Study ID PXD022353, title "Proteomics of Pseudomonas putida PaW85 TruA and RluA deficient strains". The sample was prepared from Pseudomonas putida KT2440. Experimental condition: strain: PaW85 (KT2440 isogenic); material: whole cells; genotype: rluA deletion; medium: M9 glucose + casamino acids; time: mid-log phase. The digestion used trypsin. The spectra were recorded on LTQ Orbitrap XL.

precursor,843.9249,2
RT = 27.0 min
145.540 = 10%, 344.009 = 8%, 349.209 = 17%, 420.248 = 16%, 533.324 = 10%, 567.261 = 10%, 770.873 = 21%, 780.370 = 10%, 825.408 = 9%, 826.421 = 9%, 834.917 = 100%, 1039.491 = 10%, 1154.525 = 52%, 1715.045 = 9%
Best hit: GRSHEEAGSKDLATTK (90%)
Modified residues: none
Formula: C68H115N23O27
Precursor mass error: +1.2 ppm
Matched intensity: 81%
Cleavages seen: 6 of 15
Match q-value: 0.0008
Protein: Ubiquinol oxidase subunit 2 (cyoA, Q88PN7)
Taxon: Pseudomonas putida
Neutral mass: 1685.835 Da
Peak labels: 349.209 (y3+), 420.248 (y4+), 533.324 (y5+), 567.261 (b5+), 770.873 (b15++), 834.917 (parent-H2O++), 1039.491 (b10+), 1154.525 (b11+)